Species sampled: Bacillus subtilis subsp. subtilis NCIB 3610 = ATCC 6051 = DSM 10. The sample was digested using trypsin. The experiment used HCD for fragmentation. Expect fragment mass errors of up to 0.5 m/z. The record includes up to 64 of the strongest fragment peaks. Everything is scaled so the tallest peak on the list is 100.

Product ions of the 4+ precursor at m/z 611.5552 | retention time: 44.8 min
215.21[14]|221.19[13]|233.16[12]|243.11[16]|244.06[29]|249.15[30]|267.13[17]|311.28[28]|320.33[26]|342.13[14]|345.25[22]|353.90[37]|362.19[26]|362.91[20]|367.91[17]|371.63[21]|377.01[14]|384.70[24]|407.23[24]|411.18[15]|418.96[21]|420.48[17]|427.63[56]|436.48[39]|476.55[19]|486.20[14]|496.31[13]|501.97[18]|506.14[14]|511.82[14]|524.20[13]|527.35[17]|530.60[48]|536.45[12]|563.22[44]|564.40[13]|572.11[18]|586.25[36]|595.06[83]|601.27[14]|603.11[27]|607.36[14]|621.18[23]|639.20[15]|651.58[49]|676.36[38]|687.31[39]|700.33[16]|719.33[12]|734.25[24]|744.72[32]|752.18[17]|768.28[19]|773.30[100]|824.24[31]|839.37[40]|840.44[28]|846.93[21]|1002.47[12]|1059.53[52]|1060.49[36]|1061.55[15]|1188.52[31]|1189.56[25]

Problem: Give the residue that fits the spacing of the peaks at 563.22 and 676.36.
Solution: The spacing of 113.14 matches leucine or isoleucine (L/I), whose residue mass is 113.08.

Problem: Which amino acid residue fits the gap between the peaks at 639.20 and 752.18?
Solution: The gap equals 112.98 and corresponds to leucine or isoleucine (L/I), which has a residue mass of 113.08.

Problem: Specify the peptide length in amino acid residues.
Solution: Residue count: 20.

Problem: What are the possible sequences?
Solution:
1) EHKEDLFGDALEGYYIRPYK, 99%

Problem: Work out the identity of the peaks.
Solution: b2 = 267.13, b5++ = 320.33, y3 = 407.23, b4-H2O = 506.14, b4 = 524.20, b9++ = 536.45, y4 = 563.22, y4 M+1 = 564.40, b5-H2O = 621.18, b5 = 639.20, y10++ = 651.58, y5 = 676.36, y11++ = 687.31, b6-H2O = 734.25, y12++ = 744.72, b6 = 752.18, y13++ = 773.30, y6 = 839.37, y6 M+1 = 840.44, y7 = 1002.47, y8 = 1059.53, y8 M+1 = 1060.49, y9 = 1188.52, y9 M+1 = 1189.56

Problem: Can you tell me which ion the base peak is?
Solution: That's y13++ at m/z 773.30, in other words the last 13 residues (GDALEGYYIRPYK), charge 2+.